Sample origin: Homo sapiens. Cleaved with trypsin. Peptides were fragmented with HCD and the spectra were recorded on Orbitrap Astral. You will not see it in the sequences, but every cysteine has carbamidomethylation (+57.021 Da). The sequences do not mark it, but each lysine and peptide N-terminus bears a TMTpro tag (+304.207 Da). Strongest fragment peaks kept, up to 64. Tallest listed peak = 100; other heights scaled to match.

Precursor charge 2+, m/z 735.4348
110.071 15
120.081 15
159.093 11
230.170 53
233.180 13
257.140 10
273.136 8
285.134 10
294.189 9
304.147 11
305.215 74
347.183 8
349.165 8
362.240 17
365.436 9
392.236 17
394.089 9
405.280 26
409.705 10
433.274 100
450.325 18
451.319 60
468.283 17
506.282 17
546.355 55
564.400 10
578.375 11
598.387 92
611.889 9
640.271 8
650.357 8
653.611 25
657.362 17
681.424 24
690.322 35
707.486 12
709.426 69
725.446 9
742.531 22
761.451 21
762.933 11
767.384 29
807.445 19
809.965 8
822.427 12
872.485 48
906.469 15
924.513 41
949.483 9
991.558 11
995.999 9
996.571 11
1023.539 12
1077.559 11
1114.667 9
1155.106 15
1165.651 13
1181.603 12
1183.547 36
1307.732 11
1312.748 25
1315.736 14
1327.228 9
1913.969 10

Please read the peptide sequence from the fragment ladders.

The neutral mass calculated from the precursor m/z 735.4348 and charge 2+ is 1468.855 Da.

Start at 19.018 (water plus a proton) and follow the y series from the C-terminus:
y1 451.319: +432.301 = K(+304.21)
y2 598.387: +147.068 = F
y3 761.451: +163.064 = Y
y4 924.513: +163.062 = Y
Last y -> MH+ (whole peptide): 545.35 = a gap that could be L/I + Q, after taking off the terminal +304.21

b series (read from the N-terminus; start 1.007, a proton):
b1 362.240: +361.233 = G with the terminal +304.21
b2 433.274: +71.034 = A
b3 546.355: +113.081 = L/I
b4 709.426: +163.071 = Y
b5 872.485: +163.059 = Y
Difference between MH+ less water and the last b ion: 579.37 = a gap that could be F + K(+304.21)

So the match is GAIYYFK, and its mass works out to 1468.858 Da. The masses do not tell L from I, so that choice is not read from the ladders.

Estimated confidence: secure
Fragment matches: F immonium at 120.08; whole tag at 305.22; b1 at 362.24; a2 at 405.28; b2 at 433.27; y1 at 451.32; b3 at 546.36; y2 at 598.39; a4 at 681.42; b4 at 709.43; y3 at 761.45; b5 at 872.49; y4 at 924.51